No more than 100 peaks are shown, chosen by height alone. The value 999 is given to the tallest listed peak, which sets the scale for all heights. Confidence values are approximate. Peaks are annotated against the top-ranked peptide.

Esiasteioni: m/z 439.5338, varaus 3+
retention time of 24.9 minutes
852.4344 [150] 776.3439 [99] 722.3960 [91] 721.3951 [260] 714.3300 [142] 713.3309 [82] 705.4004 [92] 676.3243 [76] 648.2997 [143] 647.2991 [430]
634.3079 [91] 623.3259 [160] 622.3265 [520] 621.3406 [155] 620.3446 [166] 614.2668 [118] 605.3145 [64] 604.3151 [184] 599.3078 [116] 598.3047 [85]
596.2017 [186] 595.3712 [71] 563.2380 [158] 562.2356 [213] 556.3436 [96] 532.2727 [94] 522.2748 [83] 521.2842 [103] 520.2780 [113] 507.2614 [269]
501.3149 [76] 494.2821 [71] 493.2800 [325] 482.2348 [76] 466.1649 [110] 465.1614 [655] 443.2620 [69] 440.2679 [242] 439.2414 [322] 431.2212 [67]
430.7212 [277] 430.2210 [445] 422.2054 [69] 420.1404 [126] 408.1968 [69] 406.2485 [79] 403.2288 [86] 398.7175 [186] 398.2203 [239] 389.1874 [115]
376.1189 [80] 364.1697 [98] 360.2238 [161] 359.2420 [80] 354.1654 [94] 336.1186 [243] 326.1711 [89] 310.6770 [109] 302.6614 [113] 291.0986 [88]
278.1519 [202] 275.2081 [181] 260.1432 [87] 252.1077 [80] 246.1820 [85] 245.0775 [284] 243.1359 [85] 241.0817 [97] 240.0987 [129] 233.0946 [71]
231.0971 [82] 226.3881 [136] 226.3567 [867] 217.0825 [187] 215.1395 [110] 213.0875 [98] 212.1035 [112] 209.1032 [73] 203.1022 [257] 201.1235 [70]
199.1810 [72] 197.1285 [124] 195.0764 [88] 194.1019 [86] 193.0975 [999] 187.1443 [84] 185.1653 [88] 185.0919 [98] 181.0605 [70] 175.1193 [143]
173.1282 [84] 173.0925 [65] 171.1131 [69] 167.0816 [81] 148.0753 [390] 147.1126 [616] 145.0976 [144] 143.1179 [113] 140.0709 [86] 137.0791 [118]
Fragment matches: 147.1126 (y1+), 275.2081 (y2+), 406.2485 (y3+), 493.2800 (y4+), 622.3265 (y5+), 721.3951 (y6+), 852.4344 (y7+), 336.1186 (b2+), 465.1614 (b3+), 596.2017 (b4+), 604.3151 (y5-H2O+), 302.6614 (y5-H2O++), 482.2348 (y8-H2O++), 193.0975 (a1+), 376.1189 (int. DEM), 194.1019 (a1+ isotope), 466.1649 (b3+ isotope), 494.2821 (y4+ isotope), 605.3145 (y5-H2O+ isotope), 623.3259 (y5+ isotope), 722.3960 (y6+ isotope)
Matches: {"[Carbamidomethyl]-YDEMVESMKK": "probable, 90%"}
Modified residues: carbamidomethylation on the N-terminus | Calculated mass: 1315.5788 Da | Precursor mass error: +0.6 ppm | Matched intensity: 32% | Source protein: 14-3-3 protein epsilon (YWHAE, P62258) | Protein's organism: Homo sapiens | Measured neutral mass: 1315.580 Da

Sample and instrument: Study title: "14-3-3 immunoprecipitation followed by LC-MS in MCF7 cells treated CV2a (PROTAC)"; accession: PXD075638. Species of origin: Homo sapiens. Experimental condition: strain: MCF7; material: cells; extract: pan-14-3-3 immunoprecipitation. The protease here was trypsin. The fragmentation method was HCD, and the measurements were made on Orbitrap Exploris 480.